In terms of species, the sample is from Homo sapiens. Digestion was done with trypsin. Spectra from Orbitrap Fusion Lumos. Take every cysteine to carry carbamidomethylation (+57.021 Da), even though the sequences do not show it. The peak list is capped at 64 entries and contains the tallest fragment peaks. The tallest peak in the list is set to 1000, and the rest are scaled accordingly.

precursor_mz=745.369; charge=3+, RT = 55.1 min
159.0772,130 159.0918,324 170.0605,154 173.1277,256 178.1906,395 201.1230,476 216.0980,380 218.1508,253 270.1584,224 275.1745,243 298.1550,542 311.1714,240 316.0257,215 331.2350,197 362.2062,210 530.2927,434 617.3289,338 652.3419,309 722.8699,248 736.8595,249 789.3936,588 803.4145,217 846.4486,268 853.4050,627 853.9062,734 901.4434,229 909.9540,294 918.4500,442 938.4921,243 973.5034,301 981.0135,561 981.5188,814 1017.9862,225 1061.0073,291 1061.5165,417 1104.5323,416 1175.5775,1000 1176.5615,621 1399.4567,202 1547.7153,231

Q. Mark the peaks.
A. y(3) +AGK at 275.1745 | y(4) +S at 362.2062 | y(6) +PA at 530.2927 | y(7) +S at 617.3289 | y(9) +SV at 803.4145 | y(10) +N[+0.9840] at 918.4500 | y(11) +W at 1104.5323 | y(15) at 1547.7153 | y(17)++ +SA at 853.4050 | y(18)++ +I at 909.9540 | y(21)++ +SSQ at 1061.0073 | b(2) +LS at 201.1230 | b(17)++ at 901.4434 | y(14)-H2O++ at 736.8595 | a(2) at 173.1277 | int SAG at 216.0980 | W immonium at 159.0918 | y(17)++ isotope at 853.9062 | y(21)++ isotope at 1061.5165

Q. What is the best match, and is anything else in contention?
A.
1. LSSQISAGEEKWN[+0.9840]SVSPASAGK 98%

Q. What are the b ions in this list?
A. b2 and b17.